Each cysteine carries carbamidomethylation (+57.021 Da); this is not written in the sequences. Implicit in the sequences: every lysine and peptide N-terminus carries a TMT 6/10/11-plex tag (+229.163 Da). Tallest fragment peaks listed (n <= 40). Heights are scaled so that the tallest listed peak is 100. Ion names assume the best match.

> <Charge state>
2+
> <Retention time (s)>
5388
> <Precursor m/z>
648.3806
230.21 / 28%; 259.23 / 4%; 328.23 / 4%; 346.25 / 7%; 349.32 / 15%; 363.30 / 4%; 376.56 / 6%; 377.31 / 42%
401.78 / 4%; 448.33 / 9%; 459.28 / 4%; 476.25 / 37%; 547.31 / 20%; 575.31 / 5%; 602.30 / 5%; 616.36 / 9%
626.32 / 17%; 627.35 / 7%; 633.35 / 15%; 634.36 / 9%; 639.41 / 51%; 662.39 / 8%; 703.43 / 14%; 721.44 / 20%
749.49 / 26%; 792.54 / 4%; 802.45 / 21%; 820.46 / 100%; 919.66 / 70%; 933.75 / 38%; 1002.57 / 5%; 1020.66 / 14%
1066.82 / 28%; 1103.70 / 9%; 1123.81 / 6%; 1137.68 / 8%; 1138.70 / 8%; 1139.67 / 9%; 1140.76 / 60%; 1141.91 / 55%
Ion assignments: y3 +STR at 363.30 | y5 +VI at 575.31 | y6 +S at 662.39 | y7 +S at 749.49 | y8 +A at 820.46 | y9 +V at 919.66 | b1 +F at 377.31 | b3 +VA at 547.31 | b5 +SS at 721.44 | b7 +VI at 933.75 | b8 +S at 1020.66 | y2-NH3 at 259.23 | y3-NH3 at 346.25 | y8-H2O^2+ at 401.78 | b4-H2O at 616.36 | b5-H2O at 703.43 | b8-H2O at 1002.57 | b9-H2O at 1103.70 | a1 at 349.32 | a2 at 448.33 | a6 at 792.54 | y4 or b2 at 476.25 | b6-H2O or y8-H2O at 802.45 | precursor-H2O^2+ at 639.41
Possible sequences:
1) FVASSVISTR [very high, 99%]
Chemical formula: C55[13C]4H99N14[15N]O17; Calculated mass: 1294.7448 Da; Explained intensity: 67%; Bonds covered: 7 of 9; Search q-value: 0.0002; Protein match: Eukaryotic translation initiation factor 3 subunit B (PAPYR_5684, A0ABQ8UJ95); Position in protein: 554-563; Taxon: Paratrimastix pyriformis; Observed mass: 1294.747 Da; Order not shown by the fragments: V6-I7, T9-R10

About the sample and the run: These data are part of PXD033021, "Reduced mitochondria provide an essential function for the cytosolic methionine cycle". Taxon: Paratrimastix pyriformis. Experimental condition: material: cells; tmt channels: differential centrifugation subcellular fractions (LOPIT). The digest was prepared with trypsin. Mass spectrometer: Orbitrap Fusion. Fragmentation method: CID. Low-resolution MS/MS; allow 0.5 m/z on fragment masses.